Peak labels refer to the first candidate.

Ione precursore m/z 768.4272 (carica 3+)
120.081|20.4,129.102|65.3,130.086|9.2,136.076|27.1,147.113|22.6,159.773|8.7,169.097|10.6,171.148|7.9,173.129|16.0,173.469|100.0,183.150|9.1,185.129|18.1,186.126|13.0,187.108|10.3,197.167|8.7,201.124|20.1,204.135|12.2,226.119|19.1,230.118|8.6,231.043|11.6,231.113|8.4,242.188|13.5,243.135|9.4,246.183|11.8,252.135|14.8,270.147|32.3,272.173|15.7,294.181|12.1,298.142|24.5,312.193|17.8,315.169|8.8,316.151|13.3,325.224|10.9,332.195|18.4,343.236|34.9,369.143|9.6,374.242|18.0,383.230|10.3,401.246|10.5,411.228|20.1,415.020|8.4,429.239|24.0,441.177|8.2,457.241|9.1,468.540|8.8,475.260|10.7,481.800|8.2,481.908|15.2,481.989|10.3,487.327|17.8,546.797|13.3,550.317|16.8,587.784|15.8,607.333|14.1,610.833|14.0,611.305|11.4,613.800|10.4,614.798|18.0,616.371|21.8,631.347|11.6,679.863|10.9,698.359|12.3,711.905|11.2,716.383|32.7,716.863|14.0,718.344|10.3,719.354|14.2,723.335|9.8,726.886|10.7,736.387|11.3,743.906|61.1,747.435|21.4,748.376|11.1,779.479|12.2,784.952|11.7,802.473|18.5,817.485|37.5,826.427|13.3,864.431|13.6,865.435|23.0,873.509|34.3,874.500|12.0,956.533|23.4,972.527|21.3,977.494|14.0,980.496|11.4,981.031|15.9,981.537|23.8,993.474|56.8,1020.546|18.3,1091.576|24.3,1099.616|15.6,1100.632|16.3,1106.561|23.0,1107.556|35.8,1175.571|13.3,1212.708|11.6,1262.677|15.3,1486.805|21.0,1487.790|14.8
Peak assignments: 129.102 (y1-18) | 130.086 (y1-17) | 136.076 (immonium Y) | 147.113 (y1) | 242.188 (b2) | 246.183 (y2) | 294.181 (internal LTP-18) | 312.193 (internal LTP) | 325.224 (b3-18) | 343.236 (b3) | 374.242 (y4) | 411.228 (internal K[Carboxymethyl]EI-18) | 429.239 (internal K[Carboxymethyl]EI) | 475.260 (internal PITY) | 487.327 (y5) | 550.317 (b10^2+) | 616.371 (y6) | 631.347 (y12^2+) | 711.905 (y14-64^2+) | 743.906 (y14^2+) | 802.473 (y7) | 817.485 (b7) | 873.509 (y8) | 972.527 (y18-17^2+) | 981.031 (y18^2+) | 981.537 (y18^2+ isotope) | 1020.546 (y9) | 1091.576 (y10) | 1099.616 (b10) | 1212.708 (b11) | 1486.805 (y14)
Leading candidate: KLTPITYPQGLAM[Oxidation]AK[Carboxymethyl]EIGAVK
Est. probability: 75%

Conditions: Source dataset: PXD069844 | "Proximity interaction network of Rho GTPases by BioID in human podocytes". Source organism: Homo sapiens. Sample conditions: material: immortalized podocytes, streptavidin pulldown; treatment: BioID bait Rac1; genotype: wild type. Digestion of the proteins employed trypsin. MS used: Orbitrap Fusion.